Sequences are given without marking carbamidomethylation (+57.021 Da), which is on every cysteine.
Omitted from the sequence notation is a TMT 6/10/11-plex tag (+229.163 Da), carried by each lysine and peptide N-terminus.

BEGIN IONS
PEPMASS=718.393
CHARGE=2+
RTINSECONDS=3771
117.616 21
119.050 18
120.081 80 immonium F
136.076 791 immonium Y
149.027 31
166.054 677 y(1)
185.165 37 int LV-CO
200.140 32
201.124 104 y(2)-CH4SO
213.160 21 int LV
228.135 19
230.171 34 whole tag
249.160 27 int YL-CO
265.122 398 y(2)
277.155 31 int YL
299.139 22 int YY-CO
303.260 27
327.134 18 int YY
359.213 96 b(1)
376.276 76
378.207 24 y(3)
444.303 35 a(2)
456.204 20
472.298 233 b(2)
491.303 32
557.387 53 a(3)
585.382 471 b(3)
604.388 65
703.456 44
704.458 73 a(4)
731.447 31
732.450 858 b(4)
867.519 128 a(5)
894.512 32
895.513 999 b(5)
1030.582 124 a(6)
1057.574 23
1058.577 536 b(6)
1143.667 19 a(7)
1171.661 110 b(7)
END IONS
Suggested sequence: ELIFYYLVM[Oxidation] [0.99]
Molecular formula: C68[13C]4H107N10[15N]O17S
Monoisotopic mass: 1434.7672 Da
Explained intensity: 93%
Bonds covered: 8 of 8
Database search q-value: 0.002
From protein: Murinoglobulin-1 (Mug1, P28665)
Protein positions: 482-490

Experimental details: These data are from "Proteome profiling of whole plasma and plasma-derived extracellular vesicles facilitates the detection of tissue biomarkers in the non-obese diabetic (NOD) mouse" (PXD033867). Sample organism: Mus musculus. The proteins had been digested by trypsin. Run on Q Exactive HF, fragmented with HCD.